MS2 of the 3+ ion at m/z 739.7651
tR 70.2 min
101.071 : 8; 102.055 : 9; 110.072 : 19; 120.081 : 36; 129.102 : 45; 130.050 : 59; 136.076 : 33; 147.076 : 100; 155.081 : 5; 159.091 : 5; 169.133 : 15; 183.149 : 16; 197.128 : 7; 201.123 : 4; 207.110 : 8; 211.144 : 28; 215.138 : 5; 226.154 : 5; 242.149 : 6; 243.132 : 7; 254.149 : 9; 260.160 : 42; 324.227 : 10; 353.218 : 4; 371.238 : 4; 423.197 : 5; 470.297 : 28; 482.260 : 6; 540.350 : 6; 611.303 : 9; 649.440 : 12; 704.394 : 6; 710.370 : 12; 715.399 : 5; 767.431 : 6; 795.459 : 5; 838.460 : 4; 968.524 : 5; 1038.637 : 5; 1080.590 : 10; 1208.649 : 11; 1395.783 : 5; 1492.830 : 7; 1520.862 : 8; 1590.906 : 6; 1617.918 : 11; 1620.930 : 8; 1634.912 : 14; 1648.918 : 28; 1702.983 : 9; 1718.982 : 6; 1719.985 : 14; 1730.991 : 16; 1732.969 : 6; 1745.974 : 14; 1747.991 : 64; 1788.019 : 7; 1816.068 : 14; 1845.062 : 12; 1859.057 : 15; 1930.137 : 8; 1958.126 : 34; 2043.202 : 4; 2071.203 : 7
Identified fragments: y1 +Q at 147.076, y2 +I at 260.160, y4 +PL at 470.297, b3 +VGP at 254.149, b4 +V at 353.218, b5 +E at 482.260, b6 +E at 611.303, b7 +V at 710.370, b8 +K at 838.460, b10 +EL at 1080.590, b11 +Q at 1208.649, b13 2+ +KA at 704.394, b14 +I at 1520.862, b16 +GA at 1648.918, b17 +V at 1747.991, b19 +PL at 1958.126, b20 +I at 2071.203, y1-NH3 at 130.050, y2-H2O at 242.149, y2-NH3 at 243.132, a2 at 129.102, a3 at 226.154, a16 at 1620.930, a17 at 1719.985, a19 at 1930.137, a20 at 2043.202, GP internal at 155.081, PV-CO internal at 169.133, PL-CO internal at 183.149, PV internal at 197.128, PL internal at 211.144, PLI internal at 324.227, immonium Q at 101.071, immonium E at 102.055
What it could be:
1. VGPVEEVKELQKAIGAVPLIQ (99%)
PTMs: none
Matched intensity: 68%
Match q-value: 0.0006
Neutral mass: 2216.273 Da

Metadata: The origin of the sample is Mus musculus. The sample: extract: 80% acetonitrile supernatant, HLB solid phase extraction, reduced and alkylated peptides. Take into account that no protease digestion was applied to these peptides. The peptides were measured on Q Exactive.